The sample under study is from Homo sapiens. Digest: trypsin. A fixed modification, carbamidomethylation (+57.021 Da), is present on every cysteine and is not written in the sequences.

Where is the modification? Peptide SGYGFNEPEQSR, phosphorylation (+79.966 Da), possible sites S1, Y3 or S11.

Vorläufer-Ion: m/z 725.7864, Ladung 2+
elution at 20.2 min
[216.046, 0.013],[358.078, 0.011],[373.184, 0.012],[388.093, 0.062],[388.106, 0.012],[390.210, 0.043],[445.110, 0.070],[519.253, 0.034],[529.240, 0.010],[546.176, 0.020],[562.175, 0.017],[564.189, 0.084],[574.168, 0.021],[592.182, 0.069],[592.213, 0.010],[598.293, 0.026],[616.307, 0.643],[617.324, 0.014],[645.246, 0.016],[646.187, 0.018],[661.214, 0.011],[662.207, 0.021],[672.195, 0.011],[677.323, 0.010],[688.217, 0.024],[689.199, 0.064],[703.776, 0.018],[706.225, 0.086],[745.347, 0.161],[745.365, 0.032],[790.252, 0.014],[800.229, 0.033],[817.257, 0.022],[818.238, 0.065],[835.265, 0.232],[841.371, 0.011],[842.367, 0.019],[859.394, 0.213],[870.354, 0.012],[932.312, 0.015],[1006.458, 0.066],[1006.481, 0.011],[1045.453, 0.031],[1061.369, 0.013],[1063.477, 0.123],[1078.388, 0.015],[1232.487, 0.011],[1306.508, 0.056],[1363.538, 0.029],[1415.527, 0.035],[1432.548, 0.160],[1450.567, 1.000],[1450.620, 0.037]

The signal assigned to y10 at 1306.508 and y11 at 1363.538 is compatible with Y3 and not with S1. The fragment evidence, y5 at 616.307, b7 at 835.265 and y7 at 859.394, agrees with Y3 but not with S11. Y3 bears the modification, and the peptide is SGY(ph)GFNEPEQSR.

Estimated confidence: 99%
Assigned peaks: y3 (390.210), y4 (519.253), y5 (616.307), y6 (745.347), y6^2+ (373.184), y7 (859.394), y8 (1006.458), y9 (1063.477), y10 (1306.508), y11 (1363.538), b3 (388.093), b4 (445.110), b5 (592.182), b6 (706.225), b7 (835.265), b8 (932.312), b9 (1061.369), y5-H2O (598.293), y7-H2O (841.371), y7-NH3 (842.367), y9-H2O (1045.453), y10-NH3^2+ (645.246), b5-H2O (574.168), b6-H2O (688.217), b6-NH3 (689.199), b7-H2O (817.257), b7-NH3 (818.238), a5 (564.189), p (1450.567), int(GY(ph)G) (358.078)